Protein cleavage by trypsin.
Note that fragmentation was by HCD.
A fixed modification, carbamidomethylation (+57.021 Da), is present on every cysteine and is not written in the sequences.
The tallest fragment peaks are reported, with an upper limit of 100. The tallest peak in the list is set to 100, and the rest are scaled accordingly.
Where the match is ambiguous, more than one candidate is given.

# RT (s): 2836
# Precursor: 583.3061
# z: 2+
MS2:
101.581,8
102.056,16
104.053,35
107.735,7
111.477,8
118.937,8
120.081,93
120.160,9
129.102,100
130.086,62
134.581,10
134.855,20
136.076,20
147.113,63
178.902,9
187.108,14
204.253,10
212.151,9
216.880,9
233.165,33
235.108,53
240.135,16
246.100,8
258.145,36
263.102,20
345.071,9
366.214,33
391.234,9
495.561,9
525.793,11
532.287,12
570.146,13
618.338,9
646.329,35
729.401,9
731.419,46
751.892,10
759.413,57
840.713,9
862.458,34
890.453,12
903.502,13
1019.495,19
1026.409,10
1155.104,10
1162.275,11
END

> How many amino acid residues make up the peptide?
9 residues in total.

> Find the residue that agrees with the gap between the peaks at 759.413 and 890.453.
Peak-to-peak difference 131.040; matches methionine (M), residue mass 131.040.

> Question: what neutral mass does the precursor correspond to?
1164.598 Da, i.e. (m/z − 1.00728) × 2.

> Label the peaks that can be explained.
129.10 (y1-H2O); 120.08 (immonium F); 147.11 (y1); 130.09 (y1-NH3); 759.41 (b6); 235.11 (a2); 731.42 (a6); 258.15 (y2-H2O); 104.05 (immonium M); 646.33 (b5); 862.46 (a7); 263.10 (b2); 1019.50 (b8); 102.06 (immonium E); 903.50 (y7); 890.45 (b7); 532.29 (b4); 525.79 (y8(2+)); 618.34 (a5)

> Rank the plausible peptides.
1. DFIRNLMEK - 99%

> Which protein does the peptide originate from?
Calcium/calmodulin-dependent protein kinase type 1D (Camk1d, Q8BW96), residues 254 to 262.